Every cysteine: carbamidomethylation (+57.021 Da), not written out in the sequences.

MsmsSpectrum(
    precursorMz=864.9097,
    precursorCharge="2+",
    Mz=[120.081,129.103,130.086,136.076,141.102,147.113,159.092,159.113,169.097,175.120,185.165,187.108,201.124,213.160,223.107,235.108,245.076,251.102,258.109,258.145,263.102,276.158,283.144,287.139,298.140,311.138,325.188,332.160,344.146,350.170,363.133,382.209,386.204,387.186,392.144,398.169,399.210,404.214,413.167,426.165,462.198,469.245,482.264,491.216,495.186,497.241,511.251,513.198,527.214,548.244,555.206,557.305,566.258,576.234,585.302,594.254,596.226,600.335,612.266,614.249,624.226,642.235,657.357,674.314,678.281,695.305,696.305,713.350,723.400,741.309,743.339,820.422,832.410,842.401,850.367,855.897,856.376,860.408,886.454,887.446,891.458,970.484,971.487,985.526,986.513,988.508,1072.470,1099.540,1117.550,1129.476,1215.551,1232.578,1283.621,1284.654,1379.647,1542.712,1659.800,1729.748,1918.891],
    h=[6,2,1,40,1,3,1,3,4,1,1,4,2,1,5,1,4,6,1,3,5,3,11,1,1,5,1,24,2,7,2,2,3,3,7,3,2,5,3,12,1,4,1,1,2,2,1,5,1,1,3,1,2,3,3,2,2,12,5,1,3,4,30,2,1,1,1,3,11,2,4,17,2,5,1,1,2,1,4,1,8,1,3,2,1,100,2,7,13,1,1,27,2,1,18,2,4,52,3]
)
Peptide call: VSYFDEPAYGPVQEK, 0.99
Elemental formula: C80H113N17O26 | Precursor mass error: +0.3 ppm | Matched intensity: 75% | Cleavages seen: 12 of 14 | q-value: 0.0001 | Measured neutral mass: 1727.805 Da | Residues whose order the peaks leave open: V1-S2, P11-V12
Identified fragments:
147.113 → y_1
276.158 → y_2
404.214 → y_3
600.335 → y_5
657.357 → y_6
820.422 → y_7
891.458 → y_8
988.508 → y_9
1117.550 → y_10
1232.578 → y_11
1379.647 → y_12
1542.712 → y_13
187.108 → b_2
350.170 → b_3
497.241 → b_4
612.266 → b_5
741.309 → b_6
1072.470 → b_9
1129.476 → b_10
129.103 → y_1-H2O
130.086 → y_1-NH3
258.145 → y_2-H2O
386.204 → y_3-H2O
387.186 → y_3-NH3
971.487 → y_9-NH3
1099.540 → y_10-H2O
1215.551 → y_11-NH3
169.097 → b_2-H2O
332.160 → b_3-H2O
594.254 → b_5-H2O
159.113 → a_2
469.245 → a_4
855.897 → prec-H2O 2+
223.107 → int SY-CO
235.108 → int AY
245.076 → int DE
251.102 → int SY
258.109 → int QE
263.102 → int FD
283.144 → int YF-CO
298.140 → int EPA
311.138 → int YF
325.188 → int PVQ
382.209 → int GPVQ
392.144 → int FDE
398.169 → int SYF
413.167 → int DEPA
426.165 → int YFD
513.198 → int SYFD
555.206 → int YFDE
585.302 → int PAYGPV
120.081 → immonium F
136.076 → immonium Y

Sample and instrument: Sample: Arabidopsis thaliana. Recorded for this sample: strain: Col-0; material: root; treatment: biotin 150 µM, 1 h; extract: streptavidin pull-down of biotinylated proteins. The enzyme used for digestion was trypsin. Source instrument: Q Exactive HF. Fragment peaks have been charge-reduced to 1+ wherever their charge could be determined.